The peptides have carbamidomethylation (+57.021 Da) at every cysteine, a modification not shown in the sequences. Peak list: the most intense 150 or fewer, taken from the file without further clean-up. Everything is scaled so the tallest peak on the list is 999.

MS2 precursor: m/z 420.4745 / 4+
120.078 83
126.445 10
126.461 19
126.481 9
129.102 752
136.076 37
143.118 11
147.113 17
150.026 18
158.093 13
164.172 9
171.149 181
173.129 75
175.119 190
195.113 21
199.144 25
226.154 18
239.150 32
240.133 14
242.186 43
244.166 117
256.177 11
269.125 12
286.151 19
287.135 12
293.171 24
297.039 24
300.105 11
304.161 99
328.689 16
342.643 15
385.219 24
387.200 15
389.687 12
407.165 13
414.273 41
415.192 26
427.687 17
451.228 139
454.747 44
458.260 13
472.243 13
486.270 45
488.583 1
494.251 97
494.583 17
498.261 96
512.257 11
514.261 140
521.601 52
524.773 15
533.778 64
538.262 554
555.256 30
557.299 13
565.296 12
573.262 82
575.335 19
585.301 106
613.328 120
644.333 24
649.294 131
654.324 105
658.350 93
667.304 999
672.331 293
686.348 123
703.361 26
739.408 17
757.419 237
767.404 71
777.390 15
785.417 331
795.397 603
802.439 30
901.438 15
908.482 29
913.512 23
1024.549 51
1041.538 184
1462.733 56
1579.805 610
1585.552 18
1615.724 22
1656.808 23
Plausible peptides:
1. VVREEASLKESFER (prob. 99%)
Modifications: none; Molecular formula: C72H119N21O25; Theoretical neutral mass: 1677.8686 Da; Matched intensity: 56%; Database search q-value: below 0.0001; Protein match: Pyruvate carboxylase (SMACR_05967, A0A8S8ZUM7); Observed mass: 1677.869 Da
Annotated peaks: 158.093 (y1-17), 171.149 (a2), 175.119 (y1), 199.144 (b2), 242.186 (int LK), 256.177 (int VR), 286.151 (y2-18), 287.135 (y2-17), 304.161 (y2), 385.219 (int VRE), 389.687 (y6-17^2+), 415.192 (int REE), 451.228 (y3), 454.747 (y7^2+), 458.260 (int SLKE), 494.251 (y12^3+), 494.583 (y12^3+ M+1), 498.261 (y8^2+), 514.261 (int VREE), 524.773 (y9-18^2+), 533.778 (y9^2+), 538.262 (y4), 613.328 (b5), 649.294 (y5-18), 667.304 (y5), 777.390 (y6-18), 795.397 (y6), 908.482 (y7), 1462.733 (y12-18), 1579.805 (y13)
Likely also present: KPLM[Oxidation]EAVLDTK, charge 3, m/z 420.90; its peaks: 147.113 (y1), 226.154 (b2), 486.270 (b4), 575.335 (y5), 686.348 (b6), 785.417 (b7)

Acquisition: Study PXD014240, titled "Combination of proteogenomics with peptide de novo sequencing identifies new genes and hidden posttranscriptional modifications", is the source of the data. The origin of the sample is Sordaria macrospora. Sample details: strain: R19027 (wild type); genotype: wild type; genome: PRJNA391581; material: mycelium; time: 7 days; medium: BMM liquid medium; method: trypsin digestion, pH 8. Digestion enzyme: trypsin.